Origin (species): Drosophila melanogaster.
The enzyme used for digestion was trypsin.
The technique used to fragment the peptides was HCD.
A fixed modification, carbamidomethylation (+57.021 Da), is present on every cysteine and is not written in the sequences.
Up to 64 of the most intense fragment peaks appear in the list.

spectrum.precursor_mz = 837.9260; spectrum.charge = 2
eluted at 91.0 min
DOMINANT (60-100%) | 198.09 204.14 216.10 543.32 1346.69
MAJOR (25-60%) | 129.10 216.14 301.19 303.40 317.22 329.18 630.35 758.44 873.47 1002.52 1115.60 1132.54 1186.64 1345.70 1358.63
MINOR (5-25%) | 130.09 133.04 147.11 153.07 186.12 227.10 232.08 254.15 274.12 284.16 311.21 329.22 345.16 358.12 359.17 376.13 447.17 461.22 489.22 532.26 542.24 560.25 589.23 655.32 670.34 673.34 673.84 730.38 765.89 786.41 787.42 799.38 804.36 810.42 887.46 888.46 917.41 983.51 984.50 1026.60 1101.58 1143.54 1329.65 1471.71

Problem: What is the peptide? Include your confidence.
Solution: GSALCALEDKSPEIGK - 99%

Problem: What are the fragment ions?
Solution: y2 204.14; y5 543.32; b3-H2O 198.09; b3 216.10; y9 1002.52; y11 1186.64; y10 1115.60; y3 317.22; y1-H2O 129.10; y6 630.35; y8 873.47; b4 329.18; a4 301.19; b11 1132.54; y7 758.44; b13 1358.63; internal KS 216.14; y12^2+ 673.84; internal ALC 345.16; y1 147.11; b6 560.25; y13^2+ 730.38; y2-H2O 186.12; y9-H2O 984.50; b7 673.34; b14 1471.71; b5 489.22; internal CA 232.08; a5 461.22; b6-H2O 542.24; b7-H2O 655.32; y1-NH3 130.09; internal PE 227.10; a6 532.26; immonium C(cam) 133.04; b9 917.41; y12-NH3 1329.65; internal LC 274.12; y14^2+ 765.89

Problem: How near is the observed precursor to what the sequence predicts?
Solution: m/z (calc) = 837.9220; error = +4.8 ppm.

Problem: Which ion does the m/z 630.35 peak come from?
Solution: m/z 630.35, ion y6, the last 6 residues (SPEIGK), charge 1+.

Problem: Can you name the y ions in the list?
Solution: y1, y2, y3, y5, y6, y7, y8, y9, y10, y11, y12, y13 and y14.